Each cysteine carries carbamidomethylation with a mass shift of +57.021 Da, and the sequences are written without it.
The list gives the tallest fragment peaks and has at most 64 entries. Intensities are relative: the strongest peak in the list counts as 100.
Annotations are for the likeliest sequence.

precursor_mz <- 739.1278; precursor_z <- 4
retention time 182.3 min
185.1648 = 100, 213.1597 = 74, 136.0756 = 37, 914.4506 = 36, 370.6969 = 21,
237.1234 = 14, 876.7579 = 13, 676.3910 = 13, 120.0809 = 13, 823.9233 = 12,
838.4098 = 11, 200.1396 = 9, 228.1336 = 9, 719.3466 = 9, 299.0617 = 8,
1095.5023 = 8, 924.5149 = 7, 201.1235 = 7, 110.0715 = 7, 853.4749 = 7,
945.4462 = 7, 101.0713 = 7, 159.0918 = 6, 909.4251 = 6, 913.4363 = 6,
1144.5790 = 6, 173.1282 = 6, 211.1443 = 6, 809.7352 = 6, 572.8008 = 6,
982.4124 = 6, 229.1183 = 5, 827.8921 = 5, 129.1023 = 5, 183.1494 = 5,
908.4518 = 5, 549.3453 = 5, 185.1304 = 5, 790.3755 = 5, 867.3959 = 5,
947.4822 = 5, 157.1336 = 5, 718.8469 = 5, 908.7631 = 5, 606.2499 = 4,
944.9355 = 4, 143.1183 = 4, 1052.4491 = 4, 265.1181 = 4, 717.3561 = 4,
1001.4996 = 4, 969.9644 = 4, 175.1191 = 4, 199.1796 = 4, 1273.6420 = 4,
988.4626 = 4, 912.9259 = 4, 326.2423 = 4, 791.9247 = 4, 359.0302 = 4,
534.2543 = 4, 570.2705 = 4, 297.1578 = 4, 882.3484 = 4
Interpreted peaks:
m/z 175.1191: y1 +R
m/z 370.6969: y6(2+)
m/z 853.4749: y7 +L
m/z 924.5149: y8 +A
m/z 1144.5790: y10 +GY
m/z 572.8008: y10(2+)
m/z 1273.6420: y11 +E
m/z 718.8469: y12(2+) +Y
m/z 823.9233: y14(2+) +PI
m/z 838.4098: y23(3+)
m/z 876.7579: y24(3+) +D
m/z 914.4506: y25(3+) +L
m/z 947.4822: y26(3+) +V
m/z 213.1597: b2 +IV
m/z 326.2423: b3 +L
m/z 676.3910: y6-64
m/z 791.9247: y14-64(2+)
m/z 185.1648: a2
m/z 157.1336: int AL-28
m/z 173.1282: int VT-28
m/z 183.1494: int PI-28
m/z 185.1304: int AL
m/z 201.1235: int VT
m/z 211.1443: int PI
m/z 229.1183: int LD
m/z 110.0715: H immonium
m/z 136.0756: Y immonium
Putative peptide: IVLDSGDGVTHNVPIYEGYALPHAIM(+15.99)R
Match confidence: 0.90
PTMs: oxidation on M26
Calculated monoisotopic mass: 2952.4804 Da
Share of listed intensity explained: 66%
Measured neutral mass: 2952.482 Da
Order not fixed by the main ion series: S5-V13, P14-I15, G18-Y19, P22-M26

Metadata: Organism(s): Homo sapiens. Sample conditions: material: prostate tissue (FFPE); method: Super-SILAC spike-in, Q Exactive; extract: whole cell protein extract, FASP, SAX fractionated. Which fragmentation method? HCD.